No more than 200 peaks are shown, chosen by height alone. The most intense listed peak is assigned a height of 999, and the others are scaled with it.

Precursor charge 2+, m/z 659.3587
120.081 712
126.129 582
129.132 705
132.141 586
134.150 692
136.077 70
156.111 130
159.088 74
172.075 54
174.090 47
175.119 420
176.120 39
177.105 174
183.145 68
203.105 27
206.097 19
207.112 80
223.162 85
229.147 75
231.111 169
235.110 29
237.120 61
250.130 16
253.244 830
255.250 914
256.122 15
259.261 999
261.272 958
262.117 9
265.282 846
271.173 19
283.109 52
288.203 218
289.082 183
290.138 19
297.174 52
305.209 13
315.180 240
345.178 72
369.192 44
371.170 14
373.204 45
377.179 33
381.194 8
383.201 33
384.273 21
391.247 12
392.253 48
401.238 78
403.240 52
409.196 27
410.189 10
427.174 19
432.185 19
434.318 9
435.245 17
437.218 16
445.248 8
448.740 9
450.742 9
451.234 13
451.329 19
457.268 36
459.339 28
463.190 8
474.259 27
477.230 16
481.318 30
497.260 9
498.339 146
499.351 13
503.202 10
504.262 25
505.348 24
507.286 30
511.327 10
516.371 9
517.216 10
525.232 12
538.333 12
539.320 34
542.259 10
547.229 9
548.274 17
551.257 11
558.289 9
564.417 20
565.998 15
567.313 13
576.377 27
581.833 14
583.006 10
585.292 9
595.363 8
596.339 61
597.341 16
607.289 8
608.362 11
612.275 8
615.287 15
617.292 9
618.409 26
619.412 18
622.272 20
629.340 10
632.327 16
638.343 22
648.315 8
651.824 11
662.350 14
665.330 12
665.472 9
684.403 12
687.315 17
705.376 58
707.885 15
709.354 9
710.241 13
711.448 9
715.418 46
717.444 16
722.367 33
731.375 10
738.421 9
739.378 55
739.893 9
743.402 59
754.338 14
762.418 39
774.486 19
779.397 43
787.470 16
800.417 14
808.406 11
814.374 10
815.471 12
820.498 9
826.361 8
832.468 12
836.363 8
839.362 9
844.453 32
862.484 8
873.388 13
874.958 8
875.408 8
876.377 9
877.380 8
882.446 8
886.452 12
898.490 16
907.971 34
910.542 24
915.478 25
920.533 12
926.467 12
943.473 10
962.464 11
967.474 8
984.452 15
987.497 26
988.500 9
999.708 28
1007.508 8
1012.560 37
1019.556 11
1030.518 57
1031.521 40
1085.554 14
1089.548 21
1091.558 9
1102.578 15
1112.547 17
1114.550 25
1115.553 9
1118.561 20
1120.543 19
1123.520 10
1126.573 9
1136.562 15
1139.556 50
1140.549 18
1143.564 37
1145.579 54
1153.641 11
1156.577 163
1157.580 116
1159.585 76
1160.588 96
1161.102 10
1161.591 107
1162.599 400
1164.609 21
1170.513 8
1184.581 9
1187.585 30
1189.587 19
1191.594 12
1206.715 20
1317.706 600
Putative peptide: (+304.21)-SFGFTADLR, 80%
Labelled peaks:
  120.081 Imm-F
  126.129 reporter
  129.132 reporter
  132.141 reporter
  134.150 reporter
  175.119 y1
  176.120 y1 M+1
  271.173 y2-NH3
  288.203 y2
  381.194 y7-H2O++
  392.253 b1
  474.259 y4
  511.327 a2
  539.320 b2
  558.289 y5-NH3
  596.339 b3
  597.341 b3 M+1
  743.402 b4
  779.397 y7
  844.453 b5
  915.478 b6
  926.467 y8
  1030.518 b7
  1031.521 b7 M+1
  1317.706 prec

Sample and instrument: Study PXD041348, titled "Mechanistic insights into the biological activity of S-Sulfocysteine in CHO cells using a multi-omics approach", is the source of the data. Sample species: Cricetulus griseus. Proteins were proteolysed with trypsin. For these measurements the instrument was timsTOF Pro.